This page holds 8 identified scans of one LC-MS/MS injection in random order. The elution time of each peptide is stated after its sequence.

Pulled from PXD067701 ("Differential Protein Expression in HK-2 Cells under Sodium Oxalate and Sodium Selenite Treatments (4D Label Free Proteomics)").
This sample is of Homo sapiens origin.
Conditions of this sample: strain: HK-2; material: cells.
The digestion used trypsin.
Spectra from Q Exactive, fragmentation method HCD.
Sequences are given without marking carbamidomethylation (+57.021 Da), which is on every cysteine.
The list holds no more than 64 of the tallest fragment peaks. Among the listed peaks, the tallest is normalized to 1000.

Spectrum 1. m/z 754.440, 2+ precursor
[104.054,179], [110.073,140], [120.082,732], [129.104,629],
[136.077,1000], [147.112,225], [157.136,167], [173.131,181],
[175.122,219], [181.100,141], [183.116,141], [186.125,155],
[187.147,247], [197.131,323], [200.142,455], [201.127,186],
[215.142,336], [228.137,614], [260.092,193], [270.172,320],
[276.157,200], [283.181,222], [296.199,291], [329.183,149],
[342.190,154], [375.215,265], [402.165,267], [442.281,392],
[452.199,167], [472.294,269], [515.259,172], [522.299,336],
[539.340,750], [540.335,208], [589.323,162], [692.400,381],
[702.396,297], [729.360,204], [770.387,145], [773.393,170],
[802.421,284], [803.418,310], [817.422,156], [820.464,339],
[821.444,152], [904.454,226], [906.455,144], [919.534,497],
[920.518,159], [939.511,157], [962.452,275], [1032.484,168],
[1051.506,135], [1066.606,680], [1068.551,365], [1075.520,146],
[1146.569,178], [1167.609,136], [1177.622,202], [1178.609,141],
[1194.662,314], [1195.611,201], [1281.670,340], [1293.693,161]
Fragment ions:
y1 +K 147.112
y2 +E 276.157
y4 +FV 522.299
y6 +GI 692.400
y7 +Q 820.464
y8 +V 919.534
y9 +F 1066.606
y10 +Q 1194.662
b2 +LT 215.142
y1-18 129.104
y7-17 803.418
y10-17 1177.622
y10-17^2+ 589.323
b2-18 197.131
b3-18 296.199
a2 187.147
TVQ internal 329.183
immonium F 120.082
Putative peptide: LTVQFVQGIFVEK
Est. probability: 99%
RT (min): 109.2

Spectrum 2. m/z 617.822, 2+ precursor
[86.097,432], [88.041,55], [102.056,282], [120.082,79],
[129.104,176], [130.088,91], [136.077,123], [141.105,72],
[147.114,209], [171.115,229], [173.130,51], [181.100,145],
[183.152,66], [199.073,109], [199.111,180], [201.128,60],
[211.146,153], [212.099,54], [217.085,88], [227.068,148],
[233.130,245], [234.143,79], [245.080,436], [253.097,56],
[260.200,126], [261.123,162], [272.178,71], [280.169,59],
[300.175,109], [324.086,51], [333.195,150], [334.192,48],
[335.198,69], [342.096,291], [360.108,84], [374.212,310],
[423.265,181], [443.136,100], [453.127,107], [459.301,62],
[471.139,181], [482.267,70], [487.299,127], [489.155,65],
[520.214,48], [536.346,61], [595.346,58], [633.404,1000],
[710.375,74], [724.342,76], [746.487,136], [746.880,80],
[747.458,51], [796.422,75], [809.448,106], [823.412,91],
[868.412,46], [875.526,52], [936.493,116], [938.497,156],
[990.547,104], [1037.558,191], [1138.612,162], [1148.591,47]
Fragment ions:
y1 +K 147.114
y2 +L 260.200
y3 +Y 423.265
y4 +L 536.346
y5 +P 633.404
y6 +I 746.487
y7 +E 875.526
y8 +D 990.547
b2 +ED 245.080
b3 +D 360.108
b4 +E 489.155
y1-18 129.104
y1-17 130.088
b2-18 227.068
b3-18 342.096
b4-18 471.139
a1 102.056
a2 217.085
IP-28 internal 183.152
IP internal 211.146
PLY internal 374.212
IPLY internal 487.299
immonium L/I 86.097
immonium D 88.041
immonium Y 136.077
Putative peptide: EDDEIPLYLK
Est. probability: 99%
RT (min): 62.2

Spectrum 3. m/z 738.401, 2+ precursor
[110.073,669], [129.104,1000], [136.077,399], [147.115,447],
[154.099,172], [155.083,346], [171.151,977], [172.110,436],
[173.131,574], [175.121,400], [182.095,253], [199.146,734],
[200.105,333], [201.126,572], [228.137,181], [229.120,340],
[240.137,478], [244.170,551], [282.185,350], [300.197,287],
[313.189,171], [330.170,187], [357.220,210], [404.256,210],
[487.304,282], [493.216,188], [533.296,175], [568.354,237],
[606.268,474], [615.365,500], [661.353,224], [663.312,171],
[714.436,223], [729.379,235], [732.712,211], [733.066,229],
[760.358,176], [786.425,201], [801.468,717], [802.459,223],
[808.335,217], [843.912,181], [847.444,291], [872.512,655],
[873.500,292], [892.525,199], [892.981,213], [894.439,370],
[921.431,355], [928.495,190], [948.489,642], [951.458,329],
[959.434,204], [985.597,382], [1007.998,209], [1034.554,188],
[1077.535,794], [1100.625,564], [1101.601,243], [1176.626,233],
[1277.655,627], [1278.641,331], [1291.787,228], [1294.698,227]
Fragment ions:
y1 +K 147.115
y4 +GSL 404.256
y5 +E 533.296
y6 +Q 661.353
y7 +W 847.444
y8 +T 948.489
y9 +E 1077.535
y11 +TV 1277.655
b2 +VV 199.146
b3 +T 300.197
y1-18 129.104
b3-18 282.185
a2 171.151
TVE internal 330.170
Putative peptide: VVTVETWQEGSLK
Est. probability: 99%
RT (min): 40.8

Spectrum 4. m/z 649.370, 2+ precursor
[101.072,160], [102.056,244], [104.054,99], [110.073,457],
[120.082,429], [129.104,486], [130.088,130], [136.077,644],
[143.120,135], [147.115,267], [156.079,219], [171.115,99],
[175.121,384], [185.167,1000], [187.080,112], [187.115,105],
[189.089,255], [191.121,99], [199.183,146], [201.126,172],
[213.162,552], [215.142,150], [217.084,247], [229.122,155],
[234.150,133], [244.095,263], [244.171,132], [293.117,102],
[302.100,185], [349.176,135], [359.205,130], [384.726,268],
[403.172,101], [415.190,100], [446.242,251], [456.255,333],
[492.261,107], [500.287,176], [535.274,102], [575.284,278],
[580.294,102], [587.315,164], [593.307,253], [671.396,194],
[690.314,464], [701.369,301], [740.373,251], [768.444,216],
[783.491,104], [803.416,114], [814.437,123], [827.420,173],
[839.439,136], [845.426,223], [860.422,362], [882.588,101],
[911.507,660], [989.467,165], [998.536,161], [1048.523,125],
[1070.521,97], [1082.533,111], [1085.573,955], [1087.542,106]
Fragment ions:
y1 +R 175.121
y4 +PLD 500.287
y5 +S 587.315
y6 +N 701.369
y7 +L 814.437
y8 +P 911.507
y8^2+ 456.255
y9 +S 998.536
y10 +S 1085.573
b2 +IV 213.162
a2 185.167
Putative peptide: IVSSPLNSPLDR
Est. probability: 99%
RT (min): 38.0

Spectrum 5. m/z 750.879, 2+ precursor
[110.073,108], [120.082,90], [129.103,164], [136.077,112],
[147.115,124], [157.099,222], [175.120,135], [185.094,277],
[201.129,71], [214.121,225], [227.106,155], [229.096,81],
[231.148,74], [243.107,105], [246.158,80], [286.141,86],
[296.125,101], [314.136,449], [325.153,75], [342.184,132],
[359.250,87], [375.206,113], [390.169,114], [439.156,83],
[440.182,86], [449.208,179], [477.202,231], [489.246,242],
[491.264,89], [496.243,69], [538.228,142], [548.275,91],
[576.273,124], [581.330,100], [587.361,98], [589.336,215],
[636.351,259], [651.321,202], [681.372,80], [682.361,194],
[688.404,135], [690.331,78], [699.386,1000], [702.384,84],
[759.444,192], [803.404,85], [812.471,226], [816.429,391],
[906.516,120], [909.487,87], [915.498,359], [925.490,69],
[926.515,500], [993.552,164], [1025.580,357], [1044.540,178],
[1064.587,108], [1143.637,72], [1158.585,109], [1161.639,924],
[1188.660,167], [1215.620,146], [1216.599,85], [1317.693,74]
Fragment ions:
y1 +R 175.120
y2 +A 246.158
y5 +DIL 587.361
y6 +D 702.384
y7 +N 816.429
y8 +V 915.498
y9 +E 1044.540
y10 +N 1158.585
b3 +GDL 286.141
b4-18 325.153
b5-17 440.182
Putative peptide: GDLGNEVNDDILAR
Est. probability: 99%
RT (min): 42.0

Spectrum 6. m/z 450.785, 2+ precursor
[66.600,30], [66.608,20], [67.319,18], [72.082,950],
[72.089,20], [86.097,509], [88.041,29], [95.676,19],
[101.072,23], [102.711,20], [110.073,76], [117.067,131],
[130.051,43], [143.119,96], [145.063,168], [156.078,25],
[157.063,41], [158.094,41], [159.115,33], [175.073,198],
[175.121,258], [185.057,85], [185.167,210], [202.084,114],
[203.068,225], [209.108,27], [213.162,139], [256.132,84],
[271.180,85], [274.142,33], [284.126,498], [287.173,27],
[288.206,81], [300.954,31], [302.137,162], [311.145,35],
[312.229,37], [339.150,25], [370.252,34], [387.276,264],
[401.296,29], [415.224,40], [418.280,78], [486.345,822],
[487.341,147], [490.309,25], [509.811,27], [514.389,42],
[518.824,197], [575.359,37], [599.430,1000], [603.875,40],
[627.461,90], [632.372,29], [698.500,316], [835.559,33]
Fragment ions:
y1 +R 175.121
y2 +L 288.206
y3 +V 387.276
y4 +V 486.345
y5 +I 599.430
y6 +V 698.500
b2 +DS 203.068
b3 +V 302.137
b4 +I 415.224
y1-17 158.094
y2-17 271.180
y3-17 370.252
b2-18 185.057
b3-18 284.126
a1 88.041
a2 175.073
a3 274.142
VI-28 internal 185.167
VI internal 213.162
VIV internal 312.229
immonium V 72.082
immonium L/I 86.097
Putative peptide: DSVIVVLR
Est. probability: 99%
RT (min): 51.7

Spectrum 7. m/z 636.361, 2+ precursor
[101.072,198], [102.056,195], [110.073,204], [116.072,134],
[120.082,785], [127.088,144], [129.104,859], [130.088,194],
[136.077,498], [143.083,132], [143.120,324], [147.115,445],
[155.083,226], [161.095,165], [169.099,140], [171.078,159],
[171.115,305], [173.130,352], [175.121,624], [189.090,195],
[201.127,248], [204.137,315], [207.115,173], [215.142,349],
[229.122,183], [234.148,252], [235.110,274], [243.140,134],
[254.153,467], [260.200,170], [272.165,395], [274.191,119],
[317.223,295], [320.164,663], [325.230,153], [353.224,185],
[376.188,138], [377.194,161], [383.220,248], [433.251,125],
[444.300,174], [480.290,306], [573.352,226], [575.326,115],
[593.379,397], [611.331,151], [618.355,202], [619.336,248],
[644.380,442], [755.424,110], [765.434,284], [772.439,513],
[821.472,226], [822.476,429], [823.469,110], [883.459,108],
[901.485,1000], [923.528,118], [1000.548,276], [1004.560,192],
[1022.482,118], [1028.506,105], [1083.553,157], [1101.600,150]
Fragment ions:
y1 +R 175.121
y2 +V 274.191
y4 +AV 444.300
y6 +AE 644.380
y7 +Q 772.439
y8 +E 901.485
y9 +V 1000.548
y10 +T 1101.600
b2 +GL 171.115
b3 +T 272.165
b3-18 254.153
b4-18 353.224
a2 143.120
immonium Q 101.072
immonium E 102.056
Putative peptide: GLTVEQAEAVVR
Est. probability: 99%
RT (min): 37.9

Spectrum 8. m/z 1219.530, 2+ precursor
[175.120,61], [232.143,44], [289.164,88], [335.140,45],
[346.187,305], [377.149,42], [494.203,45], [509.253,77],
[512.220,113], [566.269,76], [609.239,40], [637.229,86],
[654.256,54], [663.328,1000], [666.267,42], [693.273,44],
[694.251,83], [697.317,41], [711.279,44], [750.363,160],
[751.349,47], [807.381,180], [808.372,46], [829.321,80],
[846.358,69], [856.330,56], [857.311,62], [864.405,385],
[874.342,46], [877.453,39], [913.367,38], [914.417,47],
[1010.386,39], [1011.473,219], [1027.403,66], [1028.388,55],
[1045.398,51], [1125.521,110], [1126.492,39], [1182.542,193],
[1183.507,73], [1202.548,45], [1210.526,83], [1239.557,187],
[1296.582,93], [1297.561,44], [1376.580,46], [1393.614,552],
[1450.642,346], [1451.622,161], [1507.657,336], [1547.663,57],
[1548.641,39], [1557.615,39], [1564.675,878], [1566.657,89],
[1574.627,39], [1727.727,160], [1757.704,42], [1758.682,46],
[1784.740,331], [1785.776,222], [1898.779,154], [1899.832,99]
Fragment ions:
y1 +R 175.120
y2 +G 232.143
y3 +G 289.164
y4 +G 346.187
y5 +Y 509.253
y6 +G 566.269
y7 +P 663.328
y8 +S 750.363
y9 +G 807.381
y10 +G 864.405
y11 +F 1011.473
y12 +N 1125.521
y13 +G 1182.542
y14 +G 1239.557
y15 +G 1296.582
y16 +P 1393.614
y16^2+ 697.317
y17 +G 1450.642
y18 +G 1507.657
y19 +G 1564.675
y20 +Y 1727.727
y21 +G 1784.740
y22 +N 1898.779
b4 377.149
b6 +YN 654.256
b7 +G 711.279
b8 +Y 874.342
b11 +GGG 1045.398
b17 1574.627
y16-17 1376.580
y19-17 1547.663
b6-17 637.229
b7-18 693.273
b7-17 694.251
b8-18 856.330
b8-17 857.311
b9-18 913.367
b11-18 1027.403
b11-17 1028.388
b17-17 1557.615
b20-18 1757.704
b20-17 1758.682
p-18^2+ 1210.526
GYN internal 335.140
Putative peptide: FGDGYNGYGGGPGGGNFGGSPGYGGGR
Est. probability: 99%
RT (min): 33.2